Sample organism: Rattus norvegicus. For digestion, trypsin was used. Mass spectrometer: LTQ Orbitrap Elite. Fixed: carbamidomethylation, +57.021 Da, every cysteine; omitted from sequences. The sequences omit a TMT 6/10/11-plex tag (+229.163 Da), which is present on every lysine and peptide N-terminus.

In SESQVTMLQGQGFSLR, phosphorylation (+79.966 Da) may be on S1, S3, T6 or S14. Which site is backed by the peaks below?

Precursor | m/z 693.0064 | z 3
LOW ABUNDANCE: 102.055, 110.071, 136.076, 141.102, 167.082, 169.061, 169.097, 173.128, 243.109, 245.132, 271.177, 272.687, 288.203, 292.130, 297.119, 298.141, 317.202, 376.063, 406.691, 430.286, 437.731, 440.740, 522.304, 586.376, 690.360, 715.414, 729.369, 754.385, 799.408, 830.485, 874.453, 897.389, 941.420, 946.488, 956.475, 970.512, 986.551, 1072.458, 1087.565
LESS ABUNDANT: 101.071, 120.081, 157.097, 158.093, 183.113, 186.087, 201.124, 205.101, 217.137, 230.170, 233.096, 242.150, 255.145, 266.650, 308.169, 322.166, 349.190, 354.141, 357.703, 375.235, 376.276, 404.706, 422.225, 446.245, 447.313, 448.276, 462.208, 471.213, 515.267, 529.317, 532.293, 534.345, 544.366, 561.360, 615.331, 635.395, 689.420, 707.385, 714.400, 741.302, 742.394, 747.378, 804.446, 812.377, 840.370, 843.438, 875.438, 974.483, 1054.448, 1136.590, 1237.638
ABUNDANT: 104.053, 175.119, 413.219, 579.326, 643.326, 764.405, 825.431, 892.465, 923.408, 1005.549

Looking at b1 at 317.202 and b2 at 446.245, the match is with S3, not with S1. On the basis of b4 at 741.302, b5 at 840.370 and y11 at 1237.638, the site that fits is S3, not T6. The site that agrees with y5 at 579.326, y7 at 764.405 and y8 at 892.465 is S3 and not S14. The modified site is S3, giving SES[Phospho]QVTMLQGQGFSLR.

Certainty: 99%
Identified fragments: 101.071 -> imm. Q; 102.055 -> imm. E; 104.053 -> imm. M; 120.081 -> imm. F; 158.093 -> y1-17; 173.128 -> int VT-28; 175.119 -> y1; 183.113 -> int VT-18; 186.087 -> int QG; 201.124 -> int VT; 205.101 -> int TM-28; 217.137 -> int ML-28; 230.170 -> tag ion; 233.096 -> int TM; 242.150 -> int LQ; 243.109 -> int GQG; 245.132 -> int ML; 271.177 -> y2-17; 288.203 -> y2; 292.130 -> int GFS; 317.202 -> b1; 375.235 -> y3; 437.731 -> y8-18(2+); 446.245 -> b2; 515.267 -> b3-98; 522.304 -> y4; 579.326 -> y5; 643.326 -> b4-98; 690.360 -> y6-17; 707.385 -> y6; 741.302 -> b4; 742.394 -> b5-98; 747.378 -> y7-17; 764.405 -> y7; 812.377 -> a5; 840.370 -> b5; 843.438 -> b6-98; 874.453 -> y8-18; 875.438 -> y8-17; 892.465 -> y8; 923.408 -> b6-18; 941.420 -> b6; 974.483 -> b7-98; 1005.549 -> y9; 1054.448 -> b7-18; 1072.458 -> b7; 1087.565 -> b8-98; 1136.590 -> y10; 1237.638 -> y11